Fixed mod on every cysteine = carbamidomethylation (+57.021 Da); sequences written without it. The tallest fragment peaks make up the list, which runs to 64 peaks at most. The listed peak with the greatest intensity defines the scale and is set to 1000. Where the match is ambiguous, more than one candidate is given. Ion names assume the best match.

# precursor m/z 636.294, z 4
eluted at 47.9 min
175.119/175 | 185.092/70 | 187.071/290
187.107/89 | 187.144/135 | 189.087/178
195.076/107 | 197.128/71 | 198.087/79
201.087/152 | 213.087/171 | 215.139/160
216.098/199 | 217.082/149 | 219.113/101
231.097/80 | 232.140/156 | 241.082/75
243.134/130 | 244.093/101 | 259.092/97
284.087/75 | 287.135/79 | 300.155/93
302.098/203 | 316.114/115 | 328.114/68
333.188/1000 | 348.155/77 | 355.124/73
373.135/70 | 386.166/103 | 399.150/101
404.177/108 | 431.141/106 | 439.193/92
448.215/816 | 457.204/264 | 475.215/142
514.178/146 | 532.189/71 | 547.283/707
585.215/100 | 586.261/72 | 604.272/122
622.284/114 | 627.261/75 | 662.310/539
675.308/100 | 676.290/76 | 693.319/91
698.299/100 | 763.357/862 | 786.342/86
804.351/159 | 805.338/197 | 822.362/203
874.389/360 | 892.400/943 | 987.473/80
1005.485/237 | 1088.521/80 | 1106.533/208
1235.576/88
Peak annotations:
y1: 175.119
y2: 232.140
y3: 333.188
y4: 448.215
y5: 547.283
y6: 662.310
y7: 763.357
y8: 892.400
y9: 1005.485
y10: 1106.533
y11: 1235.576
y15++: 804.351
b2: 189.087
b4: 404.177
b5: 475.215
b6: 622.284
b7: 693.319
b8: 822.362
y4-NH3++: 216.098
y8-H2O: 874.389
y9-H2O: 987.473
y10-H2O: 1088.521
b4-H2O: 386.166
b5-H2O: 457.204
b6-H2O: 604.272
b7-H2O: 675.308
b7-NH3: 676.290
b8-NH3: 805.338
internal AD: 187.071
internal TI-CO: 187.144
internal TI-H2O: 197.128
internal AE: 201.087
internal ET-H2O: 213.087
internal TI: 215.139
internal TD: 217.082
internal AF: 219.113
internal ET: 231.097
internal EE-H2O: 241.082
internal EL: 243.134
internal ADG: 244.093
internal EE: 259.092
internal DGE-H2O: 284.087
internal NTA: 287.135
internal LAD: 300.155
internal DGE: 302.098
internal GEE: 316.114
internal FAE: 348.155
internal ADGE: 373.135
internal DGEE: 431.141
Putative peptide: STNTAFAELADGEETIETDVDTGR (very high)
Elemental formula: C104H164N28O46; Monoisotopic mass: 2541.1354 Da; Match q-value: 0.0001; Species: Roseburia intestinalis; Order not shown by the fragments: S1-T2, N3-T4, A10-E13

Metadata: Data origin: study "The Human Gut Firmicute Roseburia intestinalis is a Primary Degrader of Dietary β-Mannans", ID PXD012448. The sample originates from Roseburia intestinalis L1-82. Recorded for this sample: strain: L1-82; genome: PRJNA30005; medium: YCFA with 0.5% glucose; time: mid-exponential phase. Proteolysis: trypsin. Acquired on Q Exactive with HCD.